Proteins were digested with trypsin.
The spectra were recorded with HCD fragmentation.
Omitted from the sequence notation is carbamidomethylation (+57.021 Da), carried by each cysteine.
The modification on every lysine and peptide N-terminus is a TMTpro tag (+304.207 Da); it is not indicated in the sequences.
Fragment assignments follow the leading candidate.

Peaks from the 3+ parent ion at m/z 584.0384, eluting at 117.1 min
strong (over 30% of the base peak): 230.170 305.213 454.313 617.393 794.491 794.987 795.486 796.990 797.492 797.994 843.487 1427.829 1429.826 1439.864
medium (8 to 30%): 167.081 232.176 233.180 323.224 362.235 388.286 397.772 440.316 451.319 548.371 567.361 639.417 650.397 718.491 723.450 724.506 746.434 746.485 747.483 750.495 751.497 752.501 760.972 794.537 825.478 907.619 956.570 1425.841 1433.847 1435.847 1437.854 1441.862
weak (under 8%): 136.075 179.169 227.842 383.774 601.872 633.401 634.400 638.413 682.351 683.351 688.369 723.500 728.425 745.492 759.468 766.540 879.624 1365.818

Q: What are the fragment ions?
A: intact tag 305.213, b1 362.235, b2^2 397.772, y1 451.319, b3^2 454.313, y2 548.371, b5^2 567.361, b6^2 601.872, y3 617.393, b7^2 650.397, y4-H2O 728.425, y4 746.434, a2 766.540, b2 794.537, y5-H2O 825.478, y5 843.487, a3 879.624, b3 907.619, y6 956.570

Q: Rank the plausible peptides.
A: GKLPES(-18.01)PK, 90%

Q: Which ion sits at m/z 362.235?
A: That peak, m/z 362.235, is b1: the first residue (G), charge 1+.

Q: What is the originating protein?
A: Nucleolar transcription factor 1 (UBTF, P17480), residues 479 to 486.

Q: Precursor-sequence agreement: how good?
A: -2.1 ppm, based on a calculated m/z of 584.0396.